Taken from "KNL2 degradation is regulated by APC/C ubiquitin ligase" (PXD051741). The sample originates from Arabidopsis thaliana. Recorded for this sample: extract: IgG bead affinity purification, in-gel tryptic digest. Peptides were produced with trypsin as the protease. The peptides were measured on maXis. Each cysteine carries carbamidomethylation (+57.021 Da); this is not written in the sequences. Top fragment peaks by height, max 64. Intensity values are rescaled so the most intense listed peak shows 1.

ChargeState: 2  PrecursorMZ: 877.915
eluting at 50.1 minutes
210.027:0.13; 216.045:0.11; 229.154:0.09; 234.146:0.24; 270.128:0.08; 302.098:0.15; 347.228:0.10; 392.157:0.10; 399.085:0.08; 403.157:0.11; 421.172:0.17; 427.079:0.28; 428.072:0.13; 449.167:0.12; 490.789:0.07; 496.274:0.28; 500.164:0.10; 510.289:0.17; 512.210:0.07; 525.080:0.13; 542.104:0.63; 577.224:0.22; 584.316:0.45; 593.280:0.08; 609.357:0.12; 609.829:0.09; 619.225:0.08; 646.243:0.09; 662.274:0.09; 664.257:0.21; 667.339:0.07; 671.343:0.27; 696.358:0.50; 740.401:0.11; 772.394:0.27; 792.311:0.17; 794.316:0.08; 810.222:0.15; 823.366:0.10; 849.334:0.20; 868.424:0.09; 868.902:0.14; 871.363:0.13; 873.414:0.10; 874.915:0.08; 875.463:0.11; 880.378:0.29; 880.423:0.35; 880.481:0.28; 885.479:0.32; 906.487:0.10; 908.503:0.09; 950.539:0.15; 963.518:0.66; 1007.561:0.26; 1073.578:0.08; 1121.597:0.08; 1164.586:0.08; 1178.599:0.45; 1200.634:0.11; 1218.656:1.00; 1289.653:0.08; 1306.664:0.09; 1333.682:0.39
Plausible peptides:
- ADDFQSQGPIGEYLSK | 99%
PTMs: none
Share of listed intensity explained: 32%
Backbone bonds with an ion: 10 of 15
Precursor neutral mass: 1753.815 Da
Assignments: y2 at 234.146, b3 at 302.098, y3 at 347.228, a4 at 421.172, b4 at 449.167, y4 at 510.289, b5 at 577.224, b6-H2O at 646.243, b6 at 664.257, y6 at 696.358, b7 at 792.311, b8 at 849.334, p-H2O 2+ at 868.902, y8 at 906.487, y9 at 963.518, y10-H2O at 1073.578, y11 at 1178.599, y12-NH3 at 1289.653, y12 at 1306.664
Looks chimeric with: RIEENTAAMAAADDWVLTSPPAGSR [z=3] - y6 at 584.316, y7 at 671.343, y8 at 772.394, y9 at 885.479